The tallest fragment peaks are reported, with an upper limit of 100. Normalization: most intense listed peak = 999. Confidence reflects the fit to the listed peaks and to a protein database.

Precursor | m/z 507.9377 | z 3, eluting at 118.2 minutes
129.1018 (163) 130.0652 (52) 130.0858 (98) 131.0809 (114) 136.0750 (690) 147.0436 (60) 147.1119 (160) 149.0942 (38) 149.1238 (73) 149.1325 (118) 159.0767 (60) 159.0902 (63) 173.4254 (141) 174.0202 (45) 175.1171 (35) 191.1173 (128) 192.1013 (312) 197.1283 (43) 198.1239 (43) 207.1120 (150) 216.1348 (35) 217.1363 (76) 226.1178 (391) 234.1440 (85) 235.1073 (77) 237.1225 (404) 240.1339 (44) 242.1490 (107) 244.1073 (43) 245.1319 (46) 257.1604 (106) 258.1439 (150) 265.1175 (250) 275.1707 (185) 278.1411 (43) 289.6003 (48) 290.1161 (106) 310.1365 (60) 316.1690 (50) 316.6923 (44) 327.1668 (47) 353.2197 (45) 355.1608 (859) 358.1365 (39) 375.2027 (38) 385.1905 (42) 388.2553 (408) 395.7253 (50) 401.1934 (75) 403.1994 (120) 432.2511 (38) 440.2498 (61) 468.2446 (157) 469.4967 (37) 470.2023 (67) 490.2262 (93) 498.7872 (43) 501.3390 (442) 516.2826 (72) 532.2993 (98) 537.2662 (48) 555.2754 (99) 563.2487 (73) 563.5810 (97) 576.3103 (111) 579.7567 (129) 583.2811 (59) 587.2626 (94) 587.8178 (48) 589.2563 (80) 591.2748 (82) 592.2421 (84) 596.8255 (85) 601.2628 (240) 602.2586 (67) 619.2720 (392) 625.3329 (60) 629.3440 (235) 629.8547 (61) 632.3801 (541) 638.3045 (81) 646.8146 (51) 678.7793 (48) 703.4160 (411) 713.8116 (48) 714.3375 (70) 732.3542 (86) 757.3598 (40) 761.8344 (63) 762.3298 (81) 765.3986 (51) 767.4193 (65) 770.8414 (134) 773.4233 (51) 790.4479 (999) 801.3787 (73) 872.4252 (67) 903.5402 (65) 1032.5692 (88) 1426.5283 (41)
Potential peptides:
  YTPQEISAMILQK [0.99]
Calculated monoisotopic mass: 1520.7909 Da; Precursor error: +0.3 ppm; Matched intensity: 68%; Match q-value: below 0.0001; Measured neutral mass: 1520.791 Da; Order taken from the database: Y1-T2, P3-Q4
Identified fragments: y1-H2O (129.1018), y1-NH3 (130.0858), SA-CO internal (131.0809), imm. Y (136.0750), y1 (147.1119), SA internal (159.0767), PQ-CO internal (198.1239), MI-CO internal (217.1363), PQ internal (226.1178), a2 (237.1225), LQ internal (242.1490), MI internal (245.1319), y2-H2O (257.1604), y2-NH3 (258.1439), b2 (265.1175), y2 (275.1707), SAM internal (290.1161), AMI internal (316.1690), y5^2 (316.6923), TPQ internal (327.1668), PQE internal (355.1608), y3 (388.2553), y7^2 (395.7253), ISAM internal (403.1994), PQEI internal (468.2446), b4 (490.2262), y4 (501.3390), PQEIS internal (555.2754), a5 (591.2748), b5-H2O (601.2628), b5 (619.2720), y11^2 (629.3440), y5 (632.3801), y6 (703.4160), b6-H2O (714.3375), b6 (732.3542), y7-NH3 (773.4233), y7 (790.4479), b7-H2O (801.3787), b8-H2O (872.4252), y8 (903.5402), y9 (1032.5692)

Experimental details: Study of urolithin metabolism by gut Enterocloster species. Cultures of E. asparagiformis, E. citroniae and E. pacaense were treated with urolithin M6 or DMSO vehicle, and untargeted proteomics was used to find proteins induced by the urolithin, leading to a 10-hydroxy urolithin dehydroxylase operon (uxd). Digested with trypsin. The measurements were made on Orbitrap Fusion.